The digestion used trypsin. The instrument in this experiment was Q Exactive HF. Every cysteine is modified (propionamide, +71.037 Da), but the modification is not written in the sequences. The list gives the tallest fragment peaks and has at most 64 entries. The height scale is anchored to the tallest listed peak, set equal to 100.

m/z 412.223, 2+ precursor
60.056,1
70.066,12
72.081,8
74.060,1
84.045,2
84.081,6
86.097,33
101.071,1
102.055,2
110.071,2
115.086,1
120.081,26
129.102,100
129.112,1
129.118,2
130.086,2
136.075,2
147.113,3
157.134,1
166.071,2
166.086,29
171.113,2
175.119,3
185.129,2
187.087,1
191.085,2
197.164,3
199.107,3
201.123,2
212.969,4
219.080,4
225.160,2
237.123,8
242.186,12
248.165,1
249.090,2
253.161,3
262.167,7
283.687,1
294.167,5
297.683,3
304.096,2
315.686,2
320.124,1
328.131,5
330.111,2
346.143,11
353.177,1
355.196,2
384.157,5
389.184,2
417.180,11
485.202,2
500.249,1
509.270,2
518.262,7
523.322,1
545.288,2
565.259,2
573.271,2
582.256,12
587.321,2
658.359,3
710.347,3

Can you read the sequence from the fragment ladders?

Precursor at m/z 412.223 and 2+, hence neutral mass 822.431 Da.

y series, C-terminal residue first, counted from water plus a proton (19.018):
y1 166.086: +147.068 = F
y2 237.123: +71.037 = A
y3 384.157: +147.034 = M(+15.99)
y4 485.202: +101.045 = T
y5 582.256: +97.054 = P
y6 710.347: +128.091 = K
Gap between the last y ion and the whole peptide (MH+): 113.09 = L/I

b-ion ladder, read starting at the N-terminus, from a single proton (1.007):
b2 242.186: +241.179 = a gap that may be K + L/I (this step gives no order)
b ion 587.321: +345.135 = a gap (residues unknown)
b ion 658.359: +71.038 = A
From the end of the b ladder to the whole peptide (MH+, less water): 147.07 = F

Matched to LKPTM[Oxidation]AF, 822.431 Da calc. Telling L from I takes more than these masses.

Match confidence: 99%
Ion assignments:
imm. P	70.066
imm. T	74.060
imm. K-17	84.081
imm. L/I	86.097
imm. F	120.081
y1	166.086
b2-17	225.160
y2	237.123
b2	242.186
b5^2	294.167
internal TM[Oxidation]A	320.124
internal PTM[Oxidation]-18	328.131
internal PTM[Oxidation]	346.143
y3	384.157
internal PTM[Oxidation]A	417.180
y4	485.202
y5-64	518.262
b5-64	523.322
y5	582.256
b5	587.321
b6	658.359
y6	710.347